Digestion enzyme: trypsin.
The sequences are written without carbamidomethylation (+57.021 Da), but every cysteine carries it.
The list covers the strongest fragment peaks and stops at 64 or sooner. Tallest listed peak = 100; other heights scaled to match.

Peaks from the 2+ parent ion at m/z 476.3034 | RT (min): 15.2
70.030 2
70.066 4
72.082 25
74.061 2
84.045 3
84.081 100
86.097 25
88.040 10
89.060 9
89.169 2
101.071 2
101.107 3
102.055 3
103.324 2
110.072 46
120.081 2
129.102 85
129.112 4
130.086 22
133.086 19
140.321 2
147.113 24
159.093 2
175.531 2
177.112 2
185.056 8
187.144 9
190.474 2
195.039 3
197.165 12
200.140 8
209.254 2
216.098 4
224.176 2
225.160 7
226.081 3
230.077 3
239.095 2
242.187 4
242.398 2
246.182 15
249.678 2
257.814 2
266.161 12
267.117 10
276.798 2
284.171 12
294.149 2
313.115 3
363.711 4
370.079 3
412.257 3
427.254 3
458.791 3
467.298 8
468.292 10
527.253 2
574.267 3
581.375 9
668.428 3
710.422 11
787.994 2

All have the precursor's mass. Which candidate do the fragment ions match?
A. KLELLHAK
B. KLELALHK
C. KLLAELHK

Pick B, KLELALHK. Number of matched b and y ions: 6 for A, 8 for B and 6 for C.

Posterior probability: 0.99
Annotation: E-H2O immonium = 84.045, K-NH3 immonium = 84.081, L/I immonium = 86.097, a1 = 101.107, E immonium = 102.055, H immonium = 110.072, y1-H2O = 129.102, y1-NH3 = 130.086, y1 = 147.113, b2-H2O = 224.176, b2-NH3 = 225.160, b2 = 242.187, y2-H2O = 266.161, y2 = 284.171, y7++ = 412.257, internal LELA = 427.254, prec-H2O++ = 467.298, y4 = 468.292, y5 = 581.375, b6 = 668.428, y6 = 710.422